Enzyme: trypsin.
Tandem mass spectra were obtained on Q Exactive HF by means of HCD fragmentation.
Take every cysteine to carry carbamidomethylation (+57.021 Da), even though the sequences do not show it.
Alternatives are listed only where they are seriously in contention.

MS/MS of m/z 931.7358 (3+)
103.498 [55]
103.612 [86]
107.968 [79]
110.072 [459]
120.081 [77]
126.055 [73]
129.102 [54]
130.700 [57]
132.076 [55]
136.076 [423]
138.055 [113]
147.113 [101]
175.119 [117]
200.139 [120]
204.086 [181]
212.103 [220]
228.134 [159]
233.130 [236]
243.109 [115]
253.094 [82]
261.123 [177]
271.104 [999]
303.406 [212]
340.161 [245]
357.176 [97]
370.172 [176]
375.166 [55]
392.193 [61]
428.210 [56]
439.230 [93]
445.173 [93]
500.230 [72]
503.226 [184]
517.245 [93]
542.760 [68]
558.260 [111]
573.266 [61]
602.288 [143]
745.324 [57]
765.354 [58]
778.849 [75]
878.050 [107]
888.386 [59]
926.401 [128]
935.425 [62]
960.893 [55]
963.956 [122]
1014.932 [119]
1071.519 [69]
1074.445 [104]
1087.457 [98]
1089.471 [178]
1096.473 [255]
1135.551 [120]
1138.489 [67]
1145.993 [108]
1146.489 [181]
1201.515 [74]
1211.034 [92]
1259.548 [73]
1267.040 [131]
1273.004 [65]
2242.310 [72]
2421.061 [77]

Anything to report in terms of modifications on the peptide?
No, none.

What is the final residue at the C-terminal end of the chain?
Aspartate, written D.

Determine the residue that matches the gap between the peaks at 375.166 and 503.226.
Observed difference: 128.060. Matching residue: glutamine (Q). Residue mass: 128.059.

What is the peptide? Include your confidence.
YPNQVYYRPMDEYSNQNNFVHD (confidence 0.99)

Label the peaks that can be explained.
110.072 imm(H)
120.081 imm(F)
136.076 imm(Y)
200.139 int(QV-CO)
212.103 int(PN)
228.134 int(QV)
233.130 a2
243.109 b2-H2O
253.094 y2-H2O
261.123 b2
271.104 y2
340.161 int(PNQ)
370.172 y3
375.166 b3
439.230 int(PNQV)
500.230 int(RPMD)
503.226 b4
517.245 y4
542.760 b8²⁺
602.288 b5
745.324 y6
765.354 b6
778.849 b12²⁺
1014.932 y16²⁺
1074.445 y9
1087.457 y17-H2O²⁺
1096.473 y17²⁺
1145.993 y18²⁺
1146.489 y18²⁺ iso1
1201.515 y19-NH3²⁺
1267.040 y20²⁺

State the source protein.
Major prion protein (PRNP, P04156), residues 157 to 178.

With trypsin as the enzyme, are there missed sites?
No site was missed.

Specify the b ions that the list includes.
b2, b3, b4, b5, b6, b8 and b12.